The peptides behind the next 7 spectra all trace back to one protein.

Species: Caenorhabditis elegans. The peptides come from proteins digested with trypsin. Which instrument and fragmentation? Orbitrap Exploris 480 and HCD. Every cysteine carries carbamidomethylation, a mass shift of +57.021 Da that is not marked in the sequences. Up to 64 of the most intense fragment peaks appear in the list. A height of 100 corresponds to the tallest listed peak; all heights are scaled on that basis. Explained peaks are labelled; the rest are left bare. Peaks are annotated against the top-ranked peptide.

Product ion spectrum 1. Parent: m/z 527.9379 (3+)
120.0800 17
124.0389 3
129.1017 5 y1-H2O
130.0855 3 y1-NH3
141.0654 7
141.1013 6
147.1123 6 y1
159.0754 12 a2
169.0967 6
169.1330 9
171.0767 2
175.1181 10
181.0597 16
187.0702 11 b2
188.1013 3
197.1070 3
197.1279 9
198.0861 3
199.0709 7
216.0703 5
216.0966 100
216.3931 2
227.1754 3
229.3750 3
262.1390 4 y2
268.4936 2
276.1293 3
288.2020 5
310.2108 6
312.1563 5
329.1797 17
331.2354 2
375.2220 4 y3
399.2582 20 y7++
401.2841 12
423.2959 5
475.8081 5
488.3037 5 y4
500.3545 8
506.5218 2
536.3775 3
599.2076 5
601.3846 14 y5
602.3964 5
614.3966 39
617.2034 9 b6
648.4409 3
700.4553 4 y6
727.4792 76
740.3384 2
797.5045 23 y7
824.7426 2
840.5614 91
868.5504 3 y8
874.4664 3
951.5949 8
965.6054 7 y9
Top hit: GEEDDAPAPVLLLDK
Match confidence: 0.99
Alternative assignments: none found

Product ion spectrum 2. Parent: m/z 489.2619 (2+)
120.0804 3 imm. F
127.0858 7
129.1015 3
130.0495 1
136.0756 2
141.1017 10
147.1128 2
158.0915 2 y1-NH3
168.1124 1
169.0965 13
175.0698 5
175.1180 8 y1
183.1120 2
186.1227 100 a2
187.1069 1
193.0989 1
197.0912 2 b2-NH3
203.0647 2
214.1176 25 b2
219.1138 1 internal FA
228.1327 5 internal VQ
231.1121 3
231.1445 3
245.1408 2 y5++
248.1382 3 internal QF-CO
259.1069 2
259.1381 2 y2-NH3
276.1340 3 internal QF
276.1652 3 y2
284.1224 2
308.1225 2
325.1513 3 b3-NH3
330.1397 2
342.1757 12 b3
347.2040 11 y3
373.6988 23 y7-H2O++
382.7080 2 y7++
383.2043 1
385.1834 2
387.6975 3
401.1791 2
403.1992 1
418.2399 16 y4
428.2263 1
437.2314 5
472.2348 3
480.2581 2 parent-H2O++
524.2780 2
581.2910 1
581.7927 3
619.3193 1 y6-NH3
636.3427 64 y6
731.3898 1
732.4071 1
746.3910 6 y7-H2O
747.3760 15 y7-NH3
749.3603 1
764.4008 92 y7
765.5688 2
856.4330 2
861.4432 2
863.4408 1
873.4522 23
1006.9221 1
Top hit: NVQFAAATR
Match confidence: 0.99
Alternative assignments: none found

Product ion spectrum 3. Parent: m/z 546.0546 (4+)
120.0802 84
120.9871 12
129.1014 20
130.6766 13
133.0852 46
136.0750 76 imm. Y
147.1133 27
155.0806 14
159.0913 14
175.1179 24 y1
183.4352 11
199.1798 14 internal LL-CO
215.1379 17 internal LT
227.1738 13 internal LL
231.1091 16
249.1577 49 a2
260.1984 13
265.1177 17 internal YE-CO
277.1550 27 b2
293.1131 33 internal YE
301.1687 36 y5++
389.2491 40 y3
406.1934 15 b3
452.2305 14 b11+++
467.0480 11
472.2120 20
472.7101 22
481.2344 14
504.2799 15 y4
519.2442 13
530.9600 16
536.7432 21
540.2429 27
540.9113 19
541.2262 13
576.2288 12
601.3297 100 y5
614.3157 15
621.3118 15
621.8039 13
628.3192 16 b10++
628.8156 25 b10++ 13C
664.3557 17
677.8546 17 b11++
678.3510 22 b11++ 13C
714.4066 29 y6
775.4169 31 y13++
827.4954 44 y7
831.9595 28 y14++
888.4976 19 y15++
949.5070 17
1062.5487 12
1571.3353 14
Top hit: IYELLNEKDHVILPDLTR
Match confidence: 0.99
Alternative assignments: none found

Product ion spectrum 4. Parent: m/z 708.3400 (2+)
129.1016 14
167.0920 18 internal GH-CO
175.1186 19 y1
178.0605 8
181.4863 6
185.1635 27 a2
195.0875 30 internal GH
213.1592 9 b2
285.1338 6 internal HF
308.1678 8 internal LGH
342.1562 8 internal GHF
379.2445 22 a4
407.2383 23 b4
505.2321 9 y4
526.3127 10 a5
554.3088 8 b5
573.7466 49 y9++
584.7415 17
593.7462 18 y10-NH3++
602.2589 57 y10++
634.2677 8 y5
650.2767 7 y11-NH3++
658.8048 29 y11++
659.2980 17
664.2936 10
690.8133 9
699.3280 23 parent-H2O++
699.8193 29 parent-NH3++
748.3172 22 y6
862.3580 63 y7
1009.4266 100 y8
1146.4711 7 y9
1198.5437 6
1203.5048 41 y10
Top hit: VLGHFNNENSER
Match confidence: 0.99
Alternative assignments: none found

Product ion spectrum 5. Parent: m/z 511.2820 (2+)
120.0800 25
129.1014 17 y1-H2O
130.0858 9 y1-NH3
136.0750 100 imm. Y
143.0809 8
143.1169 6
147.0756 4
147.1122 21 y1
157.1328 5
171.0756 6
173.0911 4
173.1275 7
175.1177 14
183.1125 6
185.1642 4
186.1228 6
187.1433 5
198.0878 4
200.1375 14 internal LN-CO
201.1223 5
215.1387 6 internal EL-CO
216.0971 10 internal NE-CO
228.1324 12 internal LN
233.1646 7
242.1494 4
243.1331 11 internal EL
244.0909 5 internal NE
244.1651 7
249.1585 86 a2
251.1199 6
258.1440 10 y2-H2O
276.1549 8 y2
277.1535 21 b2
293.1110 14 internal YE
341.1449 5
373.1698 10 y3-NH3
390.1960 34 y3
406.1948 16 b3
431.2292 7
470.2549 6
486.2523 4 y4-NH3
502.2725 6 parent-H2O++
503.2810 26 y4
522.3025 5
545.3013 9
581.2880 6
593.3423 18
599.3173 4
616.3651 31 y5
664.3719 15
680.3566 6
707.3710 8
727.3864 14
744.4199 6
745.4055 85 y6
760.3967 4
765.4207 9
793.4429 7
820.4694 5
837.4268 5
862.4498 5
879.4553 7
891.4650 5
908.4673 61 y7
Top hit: IYELLNEK
Match confidence: 0.99
Alternative assignments: none found

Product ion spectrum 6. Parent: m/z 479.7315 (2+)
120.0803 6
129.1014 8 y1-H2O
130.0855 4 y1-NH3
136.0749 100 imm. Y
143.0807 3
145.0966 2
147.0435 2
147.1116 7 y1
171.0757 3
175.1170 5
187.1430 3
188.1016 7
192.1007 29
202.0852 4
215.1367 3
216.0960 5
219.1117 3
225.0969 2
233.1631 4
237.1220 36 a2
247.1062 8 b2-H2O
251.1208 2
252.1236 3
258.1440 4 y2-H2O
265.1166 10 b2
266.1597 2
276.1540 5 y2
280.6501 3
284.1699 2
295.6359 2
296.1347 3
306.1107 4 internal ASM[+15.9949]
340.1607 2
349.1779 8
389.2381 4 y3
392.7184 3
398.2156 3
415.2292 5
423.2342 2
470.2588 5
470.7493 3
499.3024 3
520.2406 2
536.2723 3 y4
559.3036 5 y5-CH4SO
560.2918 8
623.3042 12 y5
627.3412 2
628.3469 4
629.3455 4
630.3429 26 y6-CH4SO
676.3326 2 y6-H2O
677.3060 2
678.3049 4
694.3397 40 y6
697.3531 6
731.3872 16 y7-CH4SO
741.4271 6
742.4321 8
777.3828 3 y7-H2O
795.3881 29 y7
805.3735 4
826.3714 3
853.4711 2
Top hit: YTASM[+15.9949]IEK
Match confidence: 0.99
Alternative assignments: none found

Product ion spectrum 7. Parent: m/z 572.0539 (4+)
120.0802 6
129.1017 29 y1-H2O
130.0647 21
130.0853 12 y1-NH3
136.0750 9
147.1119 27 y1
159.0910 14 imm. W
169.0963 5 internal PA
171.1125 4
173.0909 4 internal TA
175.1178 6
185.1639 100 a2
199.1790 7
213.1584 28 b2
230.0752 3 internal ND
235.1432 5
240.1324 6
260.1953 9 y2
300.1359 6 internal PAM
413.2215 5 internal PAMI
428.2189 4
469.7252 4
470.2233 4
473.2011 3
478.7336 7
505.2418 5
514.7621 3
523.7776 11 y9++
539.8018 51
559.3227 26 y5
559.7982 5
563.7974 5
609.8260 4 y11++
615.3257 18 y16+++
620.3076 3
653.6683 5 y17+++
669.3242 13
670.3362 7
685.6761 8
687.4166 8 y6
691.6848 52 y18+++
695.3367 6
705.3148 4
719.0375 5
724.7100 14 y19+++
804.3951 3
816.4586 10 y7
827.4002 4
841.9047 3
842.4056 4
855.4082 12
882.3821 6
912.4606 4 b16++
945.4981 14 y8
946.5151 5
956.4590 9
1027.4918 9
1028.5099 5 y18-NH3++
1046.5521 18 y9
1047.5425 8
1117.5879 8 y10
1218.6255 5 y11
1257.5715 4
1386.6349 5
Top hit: LVNDSRPVWTATEEKPAMIK
Match confidence: 0.99
Alternative assignments: none found

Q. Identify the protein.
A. Protein zwilch homolog (zwl-1, Q95XP9).

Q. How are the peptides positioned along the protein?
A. GEEDDAPAPVLLLDK (19-33), NVQFAAATR (196-204), VLGHFNNENSER (205-216), IYELLNEK (496-503), IYELLNEKDHVILPDLTR (496-513), YTASMIEK (519-526), LVNDSRPVWTATEEKPAMIK (592-611).

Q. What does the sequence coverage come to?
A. 13% coverage, from 82 of 630 residues.